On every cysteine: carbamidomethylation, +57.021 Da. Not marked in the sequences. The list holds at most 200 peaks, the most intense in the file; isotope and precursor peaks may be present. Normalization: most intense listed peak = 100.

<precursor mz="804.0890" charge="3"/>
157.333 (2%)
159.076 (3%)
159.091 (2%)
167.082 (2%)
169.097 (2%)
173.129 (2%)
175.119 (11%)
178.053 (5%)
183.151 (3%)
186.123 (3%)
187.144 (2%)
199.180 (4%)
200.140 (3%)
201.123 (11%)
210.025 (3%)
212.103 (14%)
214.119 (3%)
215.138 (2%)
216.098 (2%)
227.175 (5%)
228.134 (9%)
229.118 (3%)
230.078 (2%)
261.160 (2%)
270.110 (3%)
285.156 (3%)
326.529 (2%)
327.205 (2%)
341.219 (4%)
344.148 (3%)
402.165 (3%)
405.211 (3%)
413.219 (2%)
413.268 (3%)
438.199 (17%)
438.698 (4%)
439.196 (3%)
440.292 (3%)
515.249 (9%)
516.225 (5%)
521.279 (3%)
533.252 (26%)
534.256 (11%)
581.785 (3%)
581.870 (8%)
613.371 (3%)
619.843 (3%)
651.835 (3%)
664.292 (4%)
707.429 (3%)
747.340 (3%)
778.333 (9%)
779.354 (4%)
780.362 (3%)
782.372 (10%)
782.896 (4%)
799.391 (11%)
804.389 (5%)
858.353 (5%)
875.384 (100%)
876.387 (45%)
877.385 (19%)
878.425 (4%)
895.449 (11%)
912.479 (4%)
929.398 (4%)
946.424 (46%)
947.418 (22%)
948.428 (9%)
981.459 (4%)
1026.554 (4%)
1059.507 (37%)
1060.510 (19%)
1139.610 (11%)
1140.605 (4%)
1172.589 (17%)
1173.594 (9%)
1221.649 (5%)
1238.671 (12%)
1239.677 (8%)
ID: ADTNLGNILLNVLIAPNMPCTR
Reliability: confident
Runners-up: none found
Modified residues: only the fixed ones
Monoisotopic mass: 2409.2508 Da
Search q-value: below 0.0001
Taxon: Mus musculus
Annotated peaks:
ion	m/z
a(2)	159.08
int(AP)	169.10
y(1)	175.12
int(NV-CO)	186.12
int(IL-CO)	199.18
int(NL-CO)	200.14
int(PN)	212.10
int(NV)	214.12
int(TN)	216.10
int(IL)	227.18
int(NL)	228.13
b(3)-H2O	270.11
int(NLG)	285.16
int(LNV)	327.21
int(NIL)	341.22
b(4)	402.17
y(7)^2	438.20
y(7)^2 13C	438.70
y(7)^2 13C2	439.20
b(5)	515.25
y(4)-NH3	516.23
y(4)	533.25
y(4) 13C	534.26
y(5)	664.29
y(6)	778.33
b(8)-NH3	782.37
b(8)	799.39
y(7)-NH3	858.35
y(7)	875.38
y(7) 13C	876.39
y(7) 13C2	877.39
b(9)-NH3	895.45
b(9)	912.48
y(8)-NH3	929.40
y(8)	946.42
y(9)	1059.51
y(9) 13C	1060.51
b(11)	1139.61
b(11) 13C	1140.61
y(10)	1172.59
y(10) 13C	1173.59
b(12)-NH3	1221.65
b(12)	1238.67
b(12) 13C	1239.68

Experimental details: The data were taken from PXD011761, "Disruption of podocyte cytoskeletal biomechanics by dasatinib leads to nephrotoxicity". Source organism: Mus musculus. For digestion, trypsin was used. Source instrument: Q Exactive.